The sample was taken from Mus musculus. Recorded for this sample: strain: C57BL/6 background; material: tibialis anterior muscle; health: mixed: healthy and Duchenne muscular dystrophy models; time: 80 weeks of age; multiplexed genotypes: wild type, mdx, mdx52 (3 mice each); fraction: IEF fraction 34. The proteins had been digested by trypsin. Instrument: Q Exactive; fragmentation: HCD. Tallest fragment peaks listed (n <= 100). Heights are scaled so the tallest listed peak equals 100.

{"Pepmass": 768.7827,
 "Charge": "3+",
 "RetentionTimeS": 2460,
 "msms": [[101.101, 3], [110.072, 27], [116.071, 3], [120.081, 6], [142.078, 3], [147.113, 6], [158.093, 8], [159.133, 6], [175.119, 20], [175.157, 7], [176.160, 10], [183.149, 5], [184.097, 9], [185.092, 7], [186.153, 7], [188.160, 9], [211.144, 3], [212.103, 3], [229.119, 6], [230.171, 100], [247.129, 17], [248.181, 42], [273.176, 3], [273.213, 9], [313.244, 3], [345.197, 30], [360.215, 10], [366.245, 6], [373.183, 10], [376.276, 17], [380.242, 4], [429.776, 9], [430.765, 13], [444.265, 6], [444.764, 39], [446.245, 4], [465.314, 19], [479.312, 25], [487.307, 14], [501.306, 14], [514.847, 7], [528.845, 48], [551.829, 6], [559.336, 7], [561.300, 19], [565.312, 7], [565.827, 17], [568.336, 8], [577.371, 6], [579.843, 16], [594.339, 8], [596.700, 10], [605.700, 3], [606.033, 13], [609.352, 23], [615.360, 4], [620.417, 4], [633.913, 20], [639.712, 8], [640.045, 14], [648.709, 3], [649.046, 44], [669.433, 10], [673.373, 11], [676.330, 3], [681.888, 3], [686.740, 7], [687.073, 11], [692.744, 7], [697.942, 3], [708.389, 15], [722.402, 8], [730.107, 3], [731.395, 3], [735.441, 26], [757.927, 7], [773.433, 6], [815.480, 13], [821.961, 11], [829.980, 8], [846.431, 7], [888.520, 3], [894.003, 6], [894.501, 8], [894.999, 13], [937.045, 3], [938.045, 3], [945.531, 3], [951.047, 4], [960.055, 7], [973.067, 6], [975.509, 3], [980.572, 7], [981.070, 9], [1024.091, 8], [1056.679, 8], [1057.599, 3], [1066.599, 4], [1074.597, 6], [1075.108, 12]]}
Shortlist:
  (tmt)-DGK(tmt)ELEGTGK(succ)LEIK(tmt) - 0.80
Assignments: cleaved tag at 230.171, b1 at 345.197, y4^2 at 366.245, y1 at 376.276, b3^2 at 380.242, b4^2 at 444.764, b5^2 at 501.306, y7^2 at 559.336, b6^2 at 565.827, b7^2 at 594.339, b9^2 at 673.373, y11^2 at 773.433, b4 at 888.520, y13^2 at 980.572, y13^2 13C at 981.070